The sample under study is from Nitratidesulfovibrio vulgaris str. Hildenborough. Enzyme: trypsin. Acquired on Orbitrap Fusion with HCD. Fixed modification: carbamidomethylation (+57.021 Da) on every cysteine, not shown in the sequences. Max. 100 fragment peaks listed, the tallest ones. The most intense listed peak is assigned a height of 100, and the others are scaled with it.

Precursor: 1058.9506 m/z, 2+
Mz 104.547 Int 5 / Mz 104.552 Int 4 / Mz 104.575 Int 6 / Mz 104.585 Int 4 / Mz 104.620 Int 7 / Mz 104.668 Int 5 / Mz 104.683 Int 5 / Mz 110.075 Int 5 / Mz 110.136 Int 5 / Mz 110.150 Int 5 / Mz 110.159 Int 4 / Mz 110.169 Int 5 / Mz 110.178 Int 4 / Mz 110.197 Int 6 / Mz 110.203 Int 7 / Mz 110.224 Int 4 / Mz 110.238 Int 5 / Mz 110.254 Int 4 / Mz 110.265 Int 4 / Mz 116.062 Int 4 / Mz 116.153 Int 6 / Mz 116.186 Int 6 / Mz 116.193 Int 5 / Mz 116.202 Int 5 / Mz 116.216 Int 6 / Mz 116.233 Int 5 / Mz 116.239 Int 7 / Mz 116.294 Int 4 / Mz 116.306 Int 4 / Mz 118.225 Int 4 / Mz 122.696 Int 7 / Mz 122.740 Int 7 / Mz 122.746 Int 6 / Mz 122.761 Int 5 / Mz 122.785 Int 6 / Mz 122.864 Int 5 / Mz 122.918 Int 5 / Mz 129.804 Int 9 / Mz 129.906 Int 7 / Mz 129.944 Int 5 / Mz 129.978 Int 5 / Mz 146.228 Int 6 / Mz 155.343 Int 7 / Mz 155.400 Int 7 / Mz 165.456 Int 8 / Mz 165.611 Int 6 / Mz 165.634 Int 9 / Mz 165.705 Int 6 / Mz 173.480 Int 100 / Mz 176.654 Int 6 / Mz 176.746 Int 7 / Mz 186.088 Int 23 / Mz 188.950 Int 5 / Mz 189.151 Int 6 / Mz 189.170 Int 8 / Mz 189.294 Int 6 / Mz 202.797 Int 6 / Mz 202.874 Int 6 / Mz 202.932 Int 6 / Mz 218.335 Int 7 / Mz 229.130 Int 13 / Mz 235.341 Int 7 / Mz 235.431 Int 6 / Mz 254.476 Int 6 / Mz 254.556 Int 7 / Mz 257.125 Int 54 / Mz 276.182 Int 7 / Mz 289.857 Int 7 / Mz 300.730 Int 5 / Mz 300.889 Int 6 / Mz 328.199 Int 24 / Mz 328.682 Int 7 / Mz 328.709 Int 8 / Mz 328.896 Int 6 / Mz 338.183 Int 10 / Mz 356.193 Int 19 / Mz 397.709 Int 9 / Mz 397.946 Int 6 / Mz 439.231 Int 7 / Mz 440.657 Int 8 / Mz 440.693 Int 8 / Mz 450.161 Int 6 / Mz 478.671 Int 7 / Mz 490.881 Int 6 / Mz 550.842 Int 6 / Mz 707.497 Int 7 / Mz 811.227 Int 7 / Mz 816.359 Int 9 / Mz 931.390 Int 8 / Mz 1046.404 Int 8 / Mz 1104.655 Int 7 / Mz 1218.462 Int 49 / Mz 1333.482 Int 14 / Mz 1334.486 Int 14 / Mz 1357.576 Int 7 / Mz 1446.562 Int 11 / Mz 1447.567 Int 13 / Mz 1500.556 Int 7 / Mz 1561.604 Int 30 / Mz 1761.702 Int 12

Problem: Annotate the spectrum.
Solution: 186.088 b3+, 229.130 a4+, 257.125 b4+, 328.199 a5+, 338.183 y2+, 356.193 b5+, 816.359 y6+, 931.390 y7+, 1046.404 y8+, 1218.462 y10+, 1333.482 y11+, 1334.486 y11+ isotope, 1446.562 y12+, 1447.567 y12+ isotope, 1561.604 y13+, 1761.702 y15+

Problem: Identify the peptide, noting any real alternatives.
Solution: GAGAVSLDLDGDDDSDFERY
Match confidence: 99%

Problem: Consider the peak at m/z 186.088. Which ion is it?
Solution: The ion observed at m/z 186.088 is b3+. It represents the first 3 residues (GAG), charge 1+.

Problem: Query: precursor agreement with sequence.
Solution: The error is -0.1 ppm relative to the theoretical m/z of 1058.9507.

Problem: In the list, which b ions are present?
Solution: b3, b4 and b5.